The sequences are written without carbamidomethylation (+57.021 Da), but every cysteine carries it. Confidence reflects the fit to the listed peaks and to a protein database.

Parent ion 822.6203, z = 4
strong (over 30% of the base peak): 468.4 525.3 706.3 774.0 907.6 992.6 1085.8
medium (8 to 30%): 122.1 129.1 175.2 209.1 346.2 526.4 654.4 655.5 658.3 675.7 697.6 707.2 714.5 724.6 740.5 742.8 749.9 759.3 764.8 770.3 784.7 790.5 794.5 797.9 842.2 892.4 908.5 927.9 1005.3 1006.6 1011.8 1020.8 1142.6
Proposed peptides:
* AHHPTSQHGDLETPSSGDEGEILS(+79.97)AEGPPVR (0.99)
Modifications: phosphorylation on S24
Precursor mass error: -0.2 ppm
Explained intensity: 54%
Source protein: Neurocan core protein (NCAN, O14594)
Protein's organism: Homo sapiens
Neutral mass: 3286.452 Da
Peaks accounted for: 175.2: y1; 209.1: b2; 346.2: b3; 468.4: y4; 525.3: y5; 526.4: y5 M+1; 654.4: y6; 706.3: b13^2; 759.3: b7; 794.5: y8-98 or y15-18^2; 842.2: b16^2; 892.4: y8; 907.6: y9-98; 908.5: y9-98 M+1; 927.9: b18^2; 992.6: b19^2; 1085.8: b21^2

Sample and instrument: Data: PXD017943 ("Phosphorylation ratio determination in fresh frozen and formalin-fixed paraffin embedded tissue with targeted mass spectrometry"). The origin of the sample is Homo sapiens. Conditions of this sample: material: formalin-fixed paraffin-embedded brain tissue; clinical group: glioblastoma multiforme. Spectra from Orbitrap Fusion Lumos. Fragment masses are of low resolution, good to about 0.5 m/z.